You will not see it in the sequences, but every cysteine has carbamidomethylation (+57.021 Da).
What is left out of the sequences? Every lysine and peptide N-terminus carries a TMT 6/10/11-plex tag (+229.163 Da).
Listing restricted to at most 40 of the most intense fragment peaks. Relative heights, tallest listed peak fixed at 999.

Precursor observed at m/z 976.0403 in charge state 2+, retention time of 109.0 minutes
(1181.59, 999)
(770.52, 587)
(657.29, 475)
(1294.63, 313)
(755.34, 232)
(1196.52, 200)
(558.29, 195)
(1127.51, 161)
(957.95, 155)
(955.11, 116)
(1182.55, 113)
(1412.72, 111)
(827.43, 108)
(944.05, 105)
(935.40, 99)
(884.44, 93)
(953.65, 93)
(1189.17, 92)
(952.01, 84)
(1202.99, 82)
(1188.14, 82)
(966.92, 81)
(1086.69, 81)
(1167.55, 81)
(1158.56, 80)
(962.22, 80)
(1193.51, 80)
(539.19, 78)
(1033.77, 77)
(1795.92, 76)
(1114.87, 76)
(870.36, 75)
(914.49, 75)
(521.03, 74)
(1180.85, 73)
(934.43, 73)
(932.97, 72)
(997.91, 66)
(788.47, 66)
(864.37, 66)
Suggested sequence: EQAVIPLTDSEYK (almost certain)
Theoretical neutral mass: 1950.0716 Da
Precursor error: -2.8 ppm
Bond coverage: 6 of 12
Measured neutral mass: 1950.066 Da
Order taken from the database: E1-A3, P6-T8, S10-E11, Y12-K13
Labelled peaks: y2 = 539.19 | b3 = 558.29 | b4 = 657.29 | y4 = 755.34 | b5 = 770.52 | y5 = 870.36 | prec-H2O++ = 966.92 | y8 = 1181.59 | y8 iso1 = 1182.55 | b9 = 1196.52 | y9 = 1294.63 | b11 = 1412.72

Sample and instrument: The sample under study is from Homo sapiens. Proteolysis: trypsin. Instrument and fragmentation method: Orbitrap Fusion, CID. Fragment m/z values are accurate only to about 0.5.